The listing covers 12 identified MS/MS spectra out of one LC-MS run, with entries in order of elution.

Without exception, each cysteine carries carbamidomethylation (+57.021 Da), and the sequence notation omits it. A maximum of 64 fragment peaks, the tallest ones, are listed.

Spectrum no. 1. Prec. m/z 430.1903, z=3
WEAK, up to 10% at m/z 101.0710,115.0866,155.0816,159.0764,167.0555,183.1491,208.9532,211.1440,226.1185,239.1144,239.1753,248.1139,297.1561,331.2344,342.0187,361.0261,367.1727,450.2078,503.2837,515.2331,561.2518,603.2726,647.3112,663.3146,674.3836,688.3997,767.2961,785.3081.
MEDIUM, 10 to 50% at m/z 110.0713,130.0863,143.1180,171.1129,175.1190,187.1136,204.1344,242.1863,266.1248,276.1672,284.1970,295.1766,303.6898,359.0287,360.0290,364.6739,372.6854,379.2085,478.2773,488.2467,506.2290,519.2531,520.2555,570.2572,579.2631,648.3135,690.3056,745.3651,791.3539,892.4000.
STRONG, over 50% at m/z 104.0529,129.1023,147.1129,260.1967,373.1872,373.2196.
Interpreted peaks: 175.1190 = y1 +R, 276.1672 = y2 +T, 373.2196 = y3 +P, 187.1136 = y3^2, 488.2467 = y4 +D, 603.2726 = y5 +D, 690.3056 = y6 +S, 791.3539 = y7 +T, 892.4000 = y8 +T, 515.2331 = y9^2 +H, 579.2631 = y11^2 +GA, 506.2290 = y9-H2O^2, 570.2572 = y11-H2O^2, 266.1248 = int. GAH, 367.1727 = int. GAHT, 104.0529 = immonium M, 110.0713 = immonium H
ID: MGAHTTSDDPTR
Probability: 0.99
Competing matches: none found

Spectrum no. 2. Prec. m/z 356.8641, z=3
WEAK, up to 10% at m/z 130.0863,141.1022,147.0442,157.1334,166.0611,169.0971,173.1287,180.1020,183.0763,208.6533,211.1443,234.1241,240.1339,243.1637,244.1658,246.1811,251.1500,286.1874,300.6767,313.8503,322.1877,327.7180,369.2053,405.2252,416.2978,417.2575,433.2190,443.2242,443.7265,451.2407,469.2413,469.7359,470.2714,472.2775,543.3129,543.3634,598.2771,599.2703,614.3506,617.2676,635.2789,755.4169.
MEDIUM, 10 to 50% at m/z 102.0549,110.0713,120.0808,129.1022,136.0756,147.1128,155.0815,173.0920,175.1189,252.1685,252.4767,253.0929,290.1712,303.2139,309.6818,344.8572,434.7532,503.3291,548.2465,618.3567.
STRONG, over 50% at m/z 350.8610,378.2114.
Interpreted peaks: 175.1189 = y1 +R, 303.2139 = y2 +K, 416.2978 = y3 +L, 208.6533 = y3^2, 503.3291 = y4 +S, 252.1685 = y4^2, 618.3567 = y5 +D, 309.6818 = y5^2, 755.4169 = y6 +H, 378.2114 = y6^2, 252.4767 = y6^3, 434.7532 = y7^2 +L, 290.1712 = y7^3, 470.2714 = y8^2 +A, 313.8503 = y8^3, 286.1874 = y2-NH3, 243.1637 = y4-H2O^2, 300.6767 = y5-H2O^2, 369.2053 = y6-H2O^2, 183.0763 = b2-H2O, 433.2190 = b4-H2O, 548.2465 = b5-H2O, 635.2789 = b6-H2O, 102.0549 = a1, 173.0920 = a2, 350.8610 = precursor-H2O^3, 251.1500 = int. LH, 253.0929 = int. HD, 322.1877 = int. ALH, 110.0713 = immonium H
ID: EALHDSLKR
Probability: 0.99
Competing matches: none found

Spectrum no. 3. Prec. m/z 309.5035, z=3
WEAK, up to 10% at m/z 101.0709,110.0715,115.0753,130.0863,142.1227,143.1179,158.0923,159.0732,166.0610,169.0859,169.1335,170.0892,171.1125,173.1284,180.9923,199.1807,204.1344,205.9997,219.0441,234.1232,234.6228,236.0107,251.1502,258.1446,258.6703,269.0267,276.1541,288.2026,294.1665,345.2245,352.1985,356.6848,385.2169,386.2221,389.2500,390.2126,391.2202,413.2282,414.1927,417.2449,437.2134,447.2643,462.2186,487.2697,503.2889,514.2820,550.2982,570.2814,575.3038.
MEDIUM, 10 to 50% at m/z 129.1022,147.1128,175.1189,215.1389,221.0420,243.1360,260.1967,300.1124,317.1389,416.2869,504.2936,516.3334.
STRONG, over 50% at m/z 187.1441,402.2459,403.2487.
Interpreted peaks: 147.1128 = y1 +K, 276.1541 = y2 +E, 462.2186 = y4 +AD, 575.3038 = y5 +L, 356.6848 = y6^2 +H, 413.2282 = y7^2 +L, 215.1389 = b2 +TL, 352.1985 = b3 +H, 129.1022 = y1-H2O, 130.0863 = y1-NH3, 258.1446 = y2-H2O, 187.1441 = a2, 437.2134 = int. HLAD, 110.0715 = immonium H
ID: TLHLADEK
Probability: 0.99
Competing matches: none found

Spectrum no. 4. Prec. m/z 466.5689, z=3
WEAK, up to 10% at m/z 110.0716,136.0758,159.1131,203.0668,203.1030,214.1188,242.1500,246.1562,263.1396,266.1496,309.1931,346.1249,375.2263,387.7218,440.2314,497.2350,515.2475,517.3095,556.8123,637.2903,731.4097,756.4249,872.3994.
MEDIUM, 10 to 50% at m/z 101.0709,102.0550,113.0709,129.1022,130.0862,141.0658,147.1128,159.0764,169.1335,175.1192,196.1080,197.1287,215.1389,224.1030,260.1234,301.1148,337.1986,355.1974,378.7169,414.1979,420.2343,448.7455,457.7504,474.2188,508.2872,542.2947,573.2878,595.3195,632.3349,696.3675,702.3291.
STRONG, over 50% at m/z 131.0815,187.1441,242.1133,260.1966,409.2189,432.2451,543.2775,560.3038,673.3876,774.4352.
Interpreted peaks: 175.1192 = y1 +R, 246.1562 = y2 +A, 409.2189 = y3 +Y, 508.2872 = y4 +V, 595.3195 = y5 +S, 696.3675 = y6 +T, 474.2188 = b4, 573.2878 = b5 +V, 702.3291 = b6 +E, 872.3994 = b8-H2O, 102.0550 = immonium E, 136.0758 = immonium Y
ID: KTEDVETSVYAR
Probability: 0.90
Competing matches: none found

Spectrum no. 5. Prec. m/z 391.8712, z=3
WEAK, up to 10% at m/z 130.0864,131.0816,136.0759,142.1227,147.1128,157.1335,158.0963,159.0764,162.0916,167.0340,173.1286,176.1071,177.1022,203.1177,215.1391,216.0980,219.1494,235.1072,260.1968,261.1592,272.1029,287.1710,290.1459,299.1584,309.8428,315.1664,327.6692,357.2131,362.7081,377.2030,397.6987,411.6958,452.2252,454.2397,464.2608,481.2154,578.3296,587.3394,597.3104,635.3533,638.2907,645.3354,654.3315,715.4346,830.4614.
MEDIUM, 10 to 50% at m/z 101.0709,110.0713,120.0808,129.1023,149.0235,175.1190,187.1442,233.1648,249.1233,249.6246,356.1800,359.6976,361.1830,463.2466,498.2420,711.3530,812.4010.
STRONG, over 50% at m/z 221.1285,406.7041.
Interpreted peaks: 175.1190 = y1 +R, 290.1459 = y2 +D, 361.1830 = y3 +A, 498.2420 = y4 +H, 249.6246 = y4^2, 597.3104 = y5 +V, 299.1584 = y5^2, 654.3315 = y6 +G, 327.6692 = y6^2, 711.3530 = y7 +G, 356.1800 = y7^2, 812.4010 = y8 +T, 406.7041 = y8^2, 249.1233 = b2 +TF, 481.2154 = y4-NH3, 397.6987 = y8-H2O^2, 454.2397 = y9-H2O^2, 221.1285 = a2, 131.0816 = int. TG-CO, 159.0764 = int. TG, 187.1442 = int. IT-CO, 215.1391 = int. IT, 216.0980 = int. TGG, 233.1648 = int. FI-CO, 261.1592 = int. FI, 315.1664 = int. TGGV, 110.0713 = immonium H, 120.0808 = immonium F
ID: TFITGGVHADR
Probability: 0.99
Competing matches: none found

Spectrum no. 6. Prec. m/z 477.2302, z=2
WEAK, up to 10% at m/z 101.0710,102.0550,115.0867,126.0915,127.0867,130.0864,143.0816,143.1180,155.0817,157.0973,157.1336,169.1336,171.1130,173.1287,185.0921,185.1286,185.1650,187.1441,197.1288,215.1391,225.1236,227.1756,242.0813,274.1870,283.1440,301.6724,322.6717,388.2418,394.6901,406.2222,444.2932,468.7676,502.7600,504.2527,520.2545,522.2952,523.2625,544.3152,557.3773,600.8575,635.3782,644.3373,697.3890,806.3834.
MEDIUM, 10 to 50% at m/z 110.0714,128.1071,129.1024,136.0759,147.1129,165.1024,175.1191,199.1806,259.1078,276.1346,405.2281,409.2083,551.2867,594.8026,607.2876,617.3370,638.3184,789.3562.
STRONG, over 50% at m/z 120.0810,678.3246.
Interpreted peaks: 175.1191 = y1 +R, 274.1870 = y2 +V, 405.2281 = y3 +M, 520.2545 = y4 +D, 607.2876 = y5 +S, 678.3246 = y6 +A, 806.3834 = y7 +Q, 276.1346 = b2 +FQ, 789.3562 = y7-NH3, 394.6901 = y7-H2O^2, 259.1078 = b2-NH3, 101.0710 = immonium Q, 120.0810 = immonium F
ID: FQASDMVR
Probability: 0.99
Competing matches: none found

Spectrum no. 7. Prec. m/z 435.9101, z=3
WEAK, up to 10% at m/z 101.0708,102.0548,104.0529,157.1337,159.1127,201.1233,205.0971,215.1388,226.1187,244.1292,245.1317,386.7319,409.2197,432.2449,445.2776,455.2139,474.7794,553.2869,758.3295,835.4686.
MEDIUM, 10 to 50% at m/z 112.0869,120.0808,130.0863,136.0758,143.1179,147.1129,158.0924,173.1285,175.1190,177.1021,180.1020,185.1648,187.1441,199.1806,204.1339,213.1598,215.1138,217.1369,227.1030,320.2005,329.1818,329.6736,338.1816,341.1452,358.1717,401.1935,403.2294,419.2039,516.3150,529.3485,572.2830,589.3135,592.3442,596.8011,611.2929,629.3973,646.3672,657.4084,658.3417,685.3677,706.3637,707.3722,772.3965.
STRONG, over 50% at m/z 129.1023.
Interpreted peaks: 147.1129 = y1 +K, 445.2776 = y4 +ANL, 592.3442 = y5 +F, 707.3722 = y6 +D, 835.4686 = y7 +K, 474.7794 = y8^2 +I, 589.3135 = y11^2 +GGD, 358.1717 = b4, 129.1023 = y1-H2O, 130.0863 = y1-NH3, 226.1187 = b3-NH3, 341.1452 = b4-NH3, 120.0808 = immonium F
ID: KGGDIKDFANLK
Probability: 0.99
Competing matches: none found

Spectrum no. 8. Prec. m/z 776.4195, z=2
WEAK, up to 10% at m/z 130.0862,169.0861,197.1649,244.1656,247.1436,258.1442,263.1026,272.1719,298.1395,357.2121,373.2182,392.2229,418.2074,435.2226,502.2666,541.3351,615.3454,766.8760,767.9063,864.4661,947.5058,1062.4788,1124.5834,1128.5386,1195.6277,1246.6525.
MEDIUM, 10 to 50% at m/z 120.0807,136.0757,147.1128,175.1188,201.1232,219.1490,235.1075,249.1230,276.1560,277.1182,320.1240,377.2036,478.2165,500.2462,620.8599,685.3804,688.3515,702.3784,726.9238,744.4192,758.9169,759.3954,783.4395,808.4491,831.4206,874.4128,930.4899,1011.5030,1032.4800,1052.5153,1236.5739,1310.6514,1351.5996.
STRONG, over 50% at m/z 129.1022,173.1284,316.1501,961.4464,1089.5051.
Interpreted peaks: 147.1128 = y1 +K, 276.1560 = y2 +E, 377.2036 = y3 +T, 864.4661 = y8, 1011.5030 = y9 +M(ox), 1124.5834 = y10 +I, 1195.6277 = y11 +A, 1310.6514 = y12 +D, 357.2121 = b3 +KID, 541.3351 = b5 +AI, 129.1022 = y1-H2O, 130.0862 = y1-NH3, 258.1442 = y2-H2O, 947.5058 = y9-CH4SO, 1246.6525 = y12-CH4SO, 744.4192 = precursor-CH4SO^2, 767.9063 = precursor-NH3^2
ID: KIDAIM(ox)SSLSITEK
Probability: 0.90
Competing matches: none found

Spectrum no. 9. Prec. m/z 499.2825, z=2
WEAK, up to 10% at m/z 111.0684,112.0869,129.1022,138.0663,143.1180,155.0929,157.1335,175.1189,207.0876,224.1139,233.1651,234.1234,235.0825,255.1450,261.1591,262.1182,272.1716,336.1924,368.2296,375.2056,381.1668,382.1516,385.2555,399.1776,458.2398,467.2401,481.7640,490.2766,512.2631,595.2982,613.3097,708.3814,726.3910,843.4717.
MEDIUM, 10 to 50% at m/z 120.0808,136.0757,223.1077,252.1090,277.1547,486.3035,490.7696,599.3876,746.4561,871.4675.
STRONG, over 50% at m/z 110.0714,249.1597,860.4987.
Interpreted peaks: 175.1189 = y1 +R, 272.1716 = y2 +P, 385.2555 = y3 +L, 486.3035 = y4 +T, 599.3876 = y5 +L, 746.4561 = y6 +F, 860.4987 = y7 +N, 252.1090 = b2 +HN, 399.1776 = b3 +F, 512.2631 = b4 +L, 613.3097 = b5 +T, 726.3910 = b6 +L, 255.1450 = y2-NH3, 368.2296 = y3-NH3, 843.4717 = y7-NH3, 235.0825 = b2-NH3, 381.1668 = b3-H2O, 382.1516 = b3-NH3, 595.2982 = b5-H2O, 708.3814 = b6-H2O, 224.1139 = a2, 490.2766 = precursor-H2O^2, 490.7696 = precursor-NH3^2, 233.1651 = int. FL-CO, 234.1234 = int. NF-CO, 261.1591 = int. FL, 262.1182 = int. NF, 375.2056 = int. NFL, 110.0714 = immonium H, 112.0869 = immonium R-NH3, 120.0808 = immonium F
ID: HNFLTLPR
Probability: 0.99
Competing matches: none found

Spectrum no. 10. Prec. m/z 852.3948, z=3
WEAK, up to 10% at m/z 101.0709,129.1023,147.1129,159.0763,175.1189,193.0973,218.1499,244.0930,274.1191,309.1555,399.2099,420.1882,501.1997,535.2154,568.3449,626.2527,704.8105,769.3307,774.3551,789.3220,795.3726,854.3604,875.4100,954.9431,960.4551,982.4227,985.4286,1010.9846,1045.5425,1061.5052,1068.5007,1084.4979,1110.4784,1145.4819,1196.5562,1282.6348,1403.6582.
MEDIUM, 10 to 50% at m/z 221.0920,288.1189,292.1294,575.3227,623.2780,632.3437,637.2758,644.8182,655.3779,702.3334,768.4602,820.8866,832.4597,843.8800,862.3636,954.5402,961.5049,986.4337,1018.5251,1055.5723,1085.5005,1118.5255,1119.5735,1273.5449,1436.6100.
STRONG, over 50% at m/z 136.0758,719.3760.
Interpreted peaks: 147.1129 = y1 +K, 218.1499 = y2 +A, 575.3227 = y5 +PM(ox)L, 632.3437 = y6 +G, 719.3760 = y7 +S, 832.4597 = y8 +I, 961.5049 = y9 +E, 1018.5251 = y10 +G, 1119.5735 = y11 +T, 1282.6348 = y12 +Y, 875.4100 = y17^2, 1010.9846 = y20^2 +ISA, 1068.5007 = y21^2 +D, 1196.5562 = y24^2 +GAQ, 221.0920 = b2 +YG, 292.1294 = b3 +A, 420.1882 = b4 +Q, 535.2154 = b5 +D, 1145.4819 = b11, 1273.5449 = b13 +GA, 637.2758 = b13^2, 1436.6100 = b14 +Y, 769.3307 = b15^2 +T, 862.3636 = b17^2 +GE, 129.1023 = y1-H2O, 568.3449 = y6-CH4SO, 655.3779 = y7-CH4SO, 768.4602 = y8-CH4SO, 1055.5723 = y11-CH4SO, 274.1191 = b3-H2O, 789.3220 = b16-NH3^2, 982.4227 = b20-NH3^2, 193.0973 = a2, 159.0763 = int. SA, 244.0930 = int. QD, 288.1189 = int. TGE, 101.0709 = immonium Q, 136.0758 = immonium Y
ID: YGAQDISAHDSGAYTGEISGPM(ox)LAK
Probability: 0.99
Competing matches: none found

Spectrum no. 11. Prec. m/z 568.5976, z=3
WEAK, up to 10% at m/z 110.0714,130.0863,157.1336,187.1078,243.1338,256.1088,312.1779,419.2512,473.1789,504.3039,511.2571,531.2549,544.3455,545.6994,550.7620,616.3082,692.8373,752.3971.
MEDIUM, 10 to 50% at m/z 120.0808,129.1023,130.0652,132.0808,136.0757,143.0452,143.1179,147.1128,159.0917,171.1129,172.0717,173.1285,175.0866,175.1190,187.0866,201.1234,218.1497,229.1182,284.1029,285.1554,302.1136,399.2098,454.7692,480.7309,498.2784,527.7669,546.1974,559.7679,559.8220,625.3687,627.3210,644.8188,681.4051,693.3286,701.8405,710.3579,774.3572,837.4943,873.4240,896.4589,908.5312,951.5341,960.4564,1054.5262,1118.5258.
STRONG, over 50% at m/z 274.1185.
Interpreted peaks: 175.1190 = y1 +R, 312.1779 = y2 +H, 399.2098 = y3 +S, 498.2784 = y4 +V, 627.3210 = y5 +E, 774.3572 = y6 +M(ox), 873.4240 = y7 +V, 960.4564 = y8 +S, 480.7309 = y8^2, 531.2549 = y9^2 +T, 1118.5258 = y10 +G, 559.7679 = y10^2, 616.3082 = y11^2 +L, 644.8188 = y12^2 +G, 701.8405 = y13^2 +N, 302.1136 = b2 +DW, 473.1789 = b4 +NG, 710.3579 = y6-CH4SO, 896.4589 = y8-CH4SO, 1054.5262 = y10-CH4SO, 527.7669 = y10-CH4SO^2, 550.7620 = y10-H2O^2, 692.8373 = y13-H2O^2, 693.3286 = y13-NH3^2, 284.1029 = b2-H2O, 274.1185 = a2, 143.1179 = int. GL-CO, 171.1129 = int. GL, 172.0717 = int. NG, 187.1078 = int. SV, 201.1234 = int. EV-CO, 229.1182 = int. EV, 285.1554 = int. NGL, 110.0714 = immonium H, 159.0917 = immonium W
ID: DWNGLGTSVM(ox)EVSHR
Probability: 0.99
Competing matches: none found

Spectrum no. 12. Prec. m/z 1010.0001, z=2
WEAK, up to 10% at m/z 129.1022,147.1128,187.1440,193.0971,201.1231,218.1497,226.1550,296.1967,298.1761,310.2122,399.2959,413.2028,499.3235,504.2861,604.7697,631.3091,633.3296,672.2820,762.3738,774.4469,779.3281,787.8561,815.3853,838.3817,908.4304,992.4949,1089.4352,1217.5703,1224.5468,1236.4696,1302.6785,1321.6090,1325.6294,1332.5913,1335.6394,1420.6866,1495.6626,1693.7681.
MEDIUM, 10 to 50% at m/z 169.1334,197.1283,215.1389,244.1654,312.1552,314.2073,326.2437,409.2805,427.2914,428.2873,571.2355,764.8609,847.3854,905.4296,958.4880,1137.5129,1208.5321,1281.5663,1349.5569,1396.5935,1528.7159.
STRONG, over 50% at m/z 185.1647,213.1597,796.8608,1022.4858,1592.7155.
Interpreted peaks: 147.1128 = y1 +K, 244.1654 = y2 +P, 504.2861 = y4 +M(ox)I, 633.3296 = y5 +E, 762.3738 = y6 +E, 1022.4858 = y8 +PY, 1137.5129 = y9 +D, 1224.5468 = y10 +S, 1281.5663 = y11 +G, 1396.5935 = y12 +D, 1495.6626 = y13 +V, 1592.7155 = y14 +P, 796.8608 = y14^2, 1693.7681 = y15 +T, 847.3854 = y15^2, 213.1597 = b2 +LV, 326.2437 = b3 +I, 427.2914 = b4 +T, 129.1022 = y1-H2O, 226.1550 = y2-H2O, 958.4880 = y8-CH4SO, 1217.5703 = y11-CH4SO, 1332.5913 = y12-CH4SO, 1528.7159 = y14-CH4SO, 764.8609 = y14-CH4SO^2, 787.8561 = y14-H2O^2, 815.3853 = y15-CH4SO^2, 838.3817 = y15-H2O^2, 409.2805 = b4-H2O, 185.1647 = a2, 399.2959 = a4, 169.1334 = int. PV-CO, 187.1440 = int. IT-CO, 197.1283 = int. PV, 215.1389 = int. IT, 296.1967 = int. VIT-H2O, 298.1761 = int. TPV, 312.1552 = int. PVD, 314.2073 = int. VIT, 413.2028 = int. TPVD, 571.2355 = int. PVDGSD, 779.3281 = int. PYEEM(ox)I
ID: LVITPVDGSDPYEEM(ox)IPK
Probability: 0.99
Competing matches: none found

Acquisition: Proteolysis: trypsin. For these measurements the instrument was Orbitrap Exploris 480 and fragmentation was done by HCD.